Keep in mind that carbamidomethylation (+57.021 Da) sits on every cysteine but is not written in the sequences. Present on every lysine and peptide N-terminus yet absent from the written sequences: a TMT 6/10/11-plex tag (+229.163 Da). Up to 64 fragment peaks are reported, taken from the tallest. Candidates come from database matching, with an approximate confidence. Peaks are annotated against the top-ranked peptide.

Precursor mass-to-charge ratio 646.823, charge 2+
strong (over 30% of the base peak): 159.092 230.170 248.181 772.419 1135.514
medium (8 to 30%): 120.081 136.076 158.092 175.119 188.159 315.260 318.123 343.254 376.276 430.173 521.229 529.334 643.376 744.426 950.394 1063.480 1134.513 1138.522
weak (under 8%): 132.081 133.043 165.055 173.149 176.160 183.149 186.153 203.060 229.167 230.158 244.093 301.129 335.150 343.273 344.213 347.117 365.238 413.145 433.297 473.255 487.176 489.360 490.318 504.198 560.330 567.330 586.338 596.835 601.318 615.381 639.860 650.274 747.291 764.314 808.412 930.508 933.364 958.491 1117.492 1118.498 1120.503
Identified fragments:
175.119,y1
335.150,y2
521.229,y3
650.274,y4
764.314,y5
950.394,y6
343.254,b1
529.334,b2
643.376,b3
772.419,b4
958.491,b5
158.092,y1-NH3
318.123,y2-NH3
504.198,y3-NH3
747.291,y5-NH3
933.364,y6-NH3
315.260,a1
615.381,a3
744.426,a4
930.508,a5
430.173,internal-WNE
133.043,immonium C(cam)
159.092,immonium W
230.170,tag ion
Proposed sequence: LWNEWCR 99%
Modified residues: only the fixed ones
Formula: C56[13C]4H86N15[15N]O14S
Calculated monoisotopic mass: 1291.6335 Da
Matched intensity: 58%
Backbone bonds with an ion: 6 of 6
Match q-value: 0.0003

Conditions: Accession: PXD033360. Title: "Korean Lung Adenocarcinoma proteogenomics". The analysed material came from Homo sapiens. Sample details: material: lung tissue; clinical group: never-smoker lung adenocarcinoma without EGFR or ALK alteration; extract: tryptic peptides, high-pH reversed-phase fraction, global proteome; fraction: 15. The proteins had been digested by trypsin. The fragmentation method was HCD, and the measurements were made on Q Exactive.